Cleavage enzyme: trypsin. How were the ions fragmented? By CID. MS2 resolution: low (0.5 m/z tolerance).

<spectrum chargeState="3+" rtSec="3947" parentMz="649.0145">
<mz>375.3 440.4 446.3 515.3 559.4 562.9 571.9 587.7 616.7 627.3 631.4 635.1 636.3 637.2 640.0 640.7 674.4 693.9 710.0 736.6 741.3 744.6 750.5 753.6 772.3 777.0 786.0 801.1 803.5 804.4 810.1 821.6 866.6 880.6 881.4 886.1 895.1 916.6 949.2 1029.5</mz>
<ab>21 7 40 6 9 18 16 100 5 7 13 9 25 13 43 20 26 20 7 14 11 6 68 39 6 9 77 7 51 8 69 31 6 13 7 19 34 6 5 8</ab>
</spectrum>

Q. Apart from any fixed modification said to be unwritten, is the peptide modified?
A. No, none.

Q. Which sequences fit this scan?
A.
- GVGIISEGSKTIEDIAAER: confident, 99%

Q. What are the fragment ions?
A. {"375.3": "y3", "446.3": "y4", "559.4": "y5", "674.4": "y6", "803.5": "y7", "916.6": "y8", "710.0": "y13(2+)", "753.6": "y14(2+)", "810.1": "y15(2+)", "866.6": "y16(2+)", "895.1": "y17(2+)", "440.4": "b5", "1029.5": "b11", "515.3": "b11(2+)", "571.9": "b12(2+)", "693.9": "b14(2+)", "750.5": "b15(2+)", "786.0": "b16(2+)", "821.6": "b17(2+)", "744.6": "y14-H2O(2+)", "801.1": "y15-H2O(2+)", "562.9": "b12-H2O(2+)", "777.0": "b16-H2O(2+)", "636.3": "b13(2+) or y12-H2O(2+)", "886.1": "b18(2+) or y17-H2O(2+)", "804.4": "y7 iso1"}

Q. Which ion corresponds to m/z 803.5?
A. Ion: y7. m/z: 803.5. Corresponds to the last 7 residues (EDIAAER), charge 1+.

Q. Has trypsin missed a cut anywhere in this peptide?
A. 1: after K10.

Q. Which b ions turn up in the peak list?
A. b5, b11, b12, b14, b15, b16 and b17.